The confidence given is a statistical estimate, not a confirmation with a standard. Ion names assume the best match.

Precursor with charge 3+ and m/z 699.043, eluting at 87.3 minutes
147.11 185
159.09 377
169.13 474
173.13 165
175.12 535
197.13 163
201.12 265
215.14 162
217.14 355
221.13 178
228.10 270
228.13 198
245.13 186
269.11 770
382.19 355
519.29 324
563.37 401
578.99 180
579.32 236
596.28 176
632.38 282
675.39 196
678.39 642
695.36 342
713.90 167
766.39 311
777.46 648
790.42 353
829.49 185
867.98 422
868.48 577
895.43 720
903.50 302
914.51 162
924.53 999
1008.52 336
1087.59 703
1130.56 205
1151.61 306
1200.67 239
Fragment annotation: 175.12 -> y1, 563.37 -> y4, 678.39 -> y5, 777.46 -> y6, 924.53 -> y7, 1087.59 -> y8, 1200.67 -> y9, 269.11 -> b2, 382.19 -> b3, 596.28 -> b5, 695.36 -> b6, 766.39 -> b7, 895.43 -> b8, 1008.52 -> b9
Likeliest peptide: MHLVDVAELYFVDFLKR
P(correct): 99%
Molecular formula: C99H151N23O25S
Explained intensity: 51%
Cleavages seen: 12 of 16
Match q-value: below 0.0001
Protein match: Immunoglobulin-binding protein 1 (100123895, A0A7M7G8Z2)
Residues: 110-126
Organism: Nasonia vitripennis
Precursor neutral mass: 2094.107 Da
Order not shown by the fragments: M1-H2, V4-D5, F14-K16

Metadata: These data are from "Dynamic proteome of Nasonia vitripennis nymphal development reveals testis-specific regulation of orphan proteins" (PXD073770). The sample was sourced from Nasonia vitripennis. Proteins were cut into peptides with trypsin. Acquired on Q Exactive HF.